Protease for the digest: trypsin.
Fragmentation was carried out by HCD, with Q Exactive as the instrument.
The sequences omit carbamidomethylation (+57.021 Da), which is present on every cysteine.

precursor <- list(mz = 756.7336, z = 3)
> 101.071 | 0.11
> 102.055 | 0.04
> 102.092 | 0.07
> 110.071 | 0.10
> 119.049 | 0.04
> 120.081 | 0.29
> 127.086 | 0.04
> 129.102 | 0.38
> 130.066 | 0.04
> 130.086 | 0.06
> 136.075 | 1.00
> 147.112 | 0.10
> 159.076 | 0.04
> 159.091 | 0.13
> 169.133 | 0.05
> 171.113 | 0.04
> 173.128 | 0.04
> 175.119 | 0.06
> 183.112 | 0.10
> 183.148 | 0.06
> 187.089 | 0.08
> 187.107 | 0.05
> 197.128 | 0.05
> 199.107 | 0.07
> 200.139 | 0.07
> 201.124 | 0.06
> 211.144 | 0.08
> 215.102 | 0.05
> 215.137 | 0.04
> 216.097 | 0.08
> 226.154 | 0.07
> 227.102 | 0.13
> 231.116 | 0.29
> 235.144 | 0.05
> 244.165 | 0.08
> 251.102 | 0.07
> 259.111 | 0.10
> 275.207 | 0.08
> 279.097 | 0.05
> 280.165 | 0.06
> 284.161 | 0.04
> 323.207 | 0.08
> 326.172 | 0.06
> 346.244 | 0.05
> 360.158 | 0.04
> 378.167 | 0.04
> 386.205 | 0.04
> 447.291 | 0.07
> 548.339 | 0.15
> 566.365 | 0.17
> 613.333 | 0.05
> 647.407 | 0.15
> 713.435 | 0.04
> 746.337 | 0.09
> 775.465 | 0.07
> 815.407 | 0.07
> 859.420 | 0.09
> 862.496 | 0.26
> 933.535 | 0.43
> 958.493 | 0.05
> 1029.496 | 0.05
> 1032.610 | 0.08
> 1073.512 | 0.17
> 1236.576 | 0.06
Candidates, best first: {"[+26.0157]-TMTEKEIVDYVASQVTTAKK": "75%", "none of these": "25%"}
Annotated peaks: 101.07 = immonium Q, 102.06 = immonium E, 129.10 = y1-H2O, 130.09 = y1-NH3, 136.08 = immonium Y, 147.11 = y1, 159.08 = int. AS, 171.11 = int. VA, 173.13 = int. VT-CO, 183.11 = int. VT-H2O, 187.11 = int. VD-CO, 200.14 = int. AK, 201.12 = int. VT, 215.10 = int. VD, 216.10 = int. SQ, 231.12 = a2, 251.10 = int. DY-CO, 259.11 = b2, 275.21 = y2, 279.10 = int. DY, 346.24 = y3, 360.16 = b3, 378.17 = int. VDY, 386.21 = int. VASQ, 447.29 = y4, 548.34 = y5, 647.41 = y6, 746.34 = b6, 775.47 = y7, 859.42 = b7, 862.50 = y8, 933.54 = y9, 958.49 = b8, 1032.61 = y10, 1073.51 = b9, 1236.58 = b10